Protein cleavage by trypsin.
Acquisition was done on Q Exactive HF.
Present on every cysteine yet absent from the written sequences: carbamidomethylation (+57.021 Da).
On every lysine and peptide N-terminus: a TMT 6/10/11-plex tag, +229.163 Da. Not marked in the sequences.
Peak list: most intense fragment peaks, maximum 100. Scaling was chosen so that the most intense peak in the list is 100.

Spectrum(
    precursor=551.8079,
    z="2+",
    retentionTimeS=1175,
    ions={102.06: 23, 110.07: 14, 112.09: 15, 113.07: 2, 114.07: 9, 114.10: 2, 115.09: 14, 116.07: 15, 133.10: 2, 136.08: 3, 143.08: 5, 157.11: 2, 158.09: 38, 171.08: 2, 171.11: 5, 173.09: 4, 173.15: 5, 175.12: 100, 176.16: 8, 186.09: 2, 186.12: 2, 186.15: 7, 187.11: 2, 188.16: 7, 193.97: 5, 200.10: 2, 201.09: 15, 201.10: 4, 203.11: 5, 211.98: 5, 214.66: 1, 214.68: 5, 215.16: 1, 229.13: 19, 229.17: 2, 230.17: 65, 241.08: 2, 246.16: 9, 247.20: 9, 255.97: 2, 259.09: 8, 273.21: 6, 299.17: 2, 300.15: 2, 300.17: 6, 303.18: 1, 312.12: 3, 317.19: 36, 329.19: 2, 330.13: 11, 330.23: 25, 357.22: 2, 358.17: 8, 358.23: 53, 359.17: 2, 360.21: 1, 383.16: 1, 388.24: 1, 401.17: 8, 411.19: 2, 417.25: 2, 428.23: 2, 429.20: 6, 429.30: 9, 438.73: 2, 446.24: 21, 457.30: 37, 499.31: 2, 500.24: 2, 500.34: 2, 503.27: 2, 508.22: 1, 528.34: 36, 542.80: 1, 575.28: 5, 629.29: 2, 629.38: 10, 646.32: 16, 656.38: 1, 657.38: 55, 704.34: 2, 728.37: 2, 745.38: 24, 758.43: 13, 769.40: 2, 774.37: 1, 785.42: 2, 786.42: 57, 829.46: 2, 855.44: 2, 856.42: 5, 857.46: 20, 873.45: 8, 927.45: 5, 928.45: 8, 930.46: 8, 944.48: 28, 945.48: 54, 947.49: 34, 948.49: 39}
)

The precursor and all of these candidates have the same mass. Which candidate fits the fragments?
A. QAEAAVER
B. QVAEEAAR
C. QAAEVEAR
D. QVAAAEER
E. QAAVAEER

B, QVAEEAAR.

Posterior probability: 0.99
Ion assignments: 102.06 -> imm. E, 112.09 -> imm. R-NH3, 115.09 -> int AA-CO, 143.08 -> int AA, 157.11 -> y1-H2O, 158.09 -> y1-NH3, 171.11 -> int VA, 173.09 -> int AE-CO, 175.12 -> y1, 201.09 -> int AE, 229.13 -> y2-NH3, 230.17 -> intact tag, 241.08 -> int EE-H2O, 246.16 -> y2, 259.09 -> int EE, 300.17 -> y3-NH3, 312.12 -> int AEE-H2O, 317.19 -> y3, 330.13 -> int AEE, 330.23 -> a1, 358.23 -> b1, 401.17 -> int AEEA, 428.23 -> y4-H2O, 429.20 -> int VAEE, 429.30 -> a2, 446.24 -> y4, 457.30 -> b2, 500.34 -> a3, 528.34 -> b3, 542.80 -> precursor-H2O++, 575.28 -> y5, 629.29 -> y6-NH3, 629.38 -> a4, 646.32 -> y6, 657.38 -> b4, 745.38 -> y7, 758.43 -> a5, 769.40 -> b5-NH3, 786.42 -> b5, 829.46 -> a6, 857.46 -> b6